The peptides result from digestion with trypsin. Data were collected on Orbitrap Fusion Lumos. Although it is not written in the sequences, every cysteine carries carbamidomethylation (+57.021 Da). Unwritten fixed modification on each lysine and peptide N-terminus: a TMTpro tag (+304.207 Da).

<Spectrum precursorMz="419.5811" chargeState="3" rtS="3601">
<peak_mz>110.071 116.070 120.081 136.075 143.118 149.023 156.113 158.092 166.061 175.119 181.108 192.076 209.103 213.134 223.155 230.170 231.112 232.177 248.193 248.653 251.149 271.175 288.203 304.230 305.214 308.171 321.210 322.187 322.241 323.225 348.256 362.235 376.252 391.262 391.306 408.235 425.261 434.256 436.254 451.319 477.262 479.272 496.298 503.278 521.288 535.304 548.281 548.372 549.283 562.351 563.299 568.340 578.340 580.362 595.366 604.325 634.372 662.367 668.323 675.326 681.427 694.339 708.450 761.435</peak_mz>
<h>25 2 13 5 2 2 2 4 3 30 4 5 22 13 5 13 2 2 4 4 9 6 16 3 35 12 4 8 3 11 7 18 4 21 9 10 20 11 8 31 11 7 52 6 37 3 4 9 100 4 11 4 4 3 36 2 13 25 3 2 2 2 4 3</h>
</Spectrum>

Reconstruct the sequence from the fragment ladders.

Charge 3+ and m/z 419.5811 put the neutral mass of the precursor at 1255.721 Da.

Here is the y series, read from the C-terminus and starting from water plus a proton (19.018):
y1 175.119: +156.101 = R
y2 288.203: +113.084 = L/I
y3 425.261: +137.058 = H
y4 496.298: +71.037 = A
y5 595.366: +99.068 = V
y6 708.450: +113.084 = L/I
Final y -> MH+: 548.28 = a gap that may be D + E, or M(+15.99) + P, after taking off the terminal +304.21 (this step gives no order)

b series, N-terminal residue first, counted from a proton (1.007):
b2 549.283: +548.276 = a gap that may be D + E, or M(+15.99) + P, after taking off the terminal +304.21 (this step gives no order)
b3 662.367: +113.084 = L/I
b4 761.435: +99.068 = V

From these steps alone: {548.276}LVAHLR. Read L as L or I.

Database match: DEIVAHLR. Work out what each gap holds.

Gap 548.276 -> [+304.2071]-DE (548.277)
The peptide's calculated mass is 1255.721 Da.

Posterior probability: 99%
Interpreted peaks: 110.071 -> imm(H), 158.092 -> y(1)-NH3, 175.119 -> y(1), 181.108 -> internal-AH-CO, 209.103 -> internal-AH, 213.134 -> y(3)++, 223.155 -> internal-HL-CO, 248.653 -> y(4)++, 251.149 -> internal-HL, 271.175 -> y(2)-NH3, 288.203 -> y(2), 305.214 -> tag ion, 308.171 -> internal-VAH, 322.187 -> internal-AHL, 408.235 -> y(3)-NH3, 425.261 -> y(3), 479.272 -> y(4)-NH3, 496.298 -> y(4), 521.288 -> a(2), 549.283 -> b(2), 578.340 -> y(5)-NH3, 595.366 -> y(5), 634.372 -> a(3), 662.367 -> b(3), 708.450 -> y(6), 761.435 -> b(4)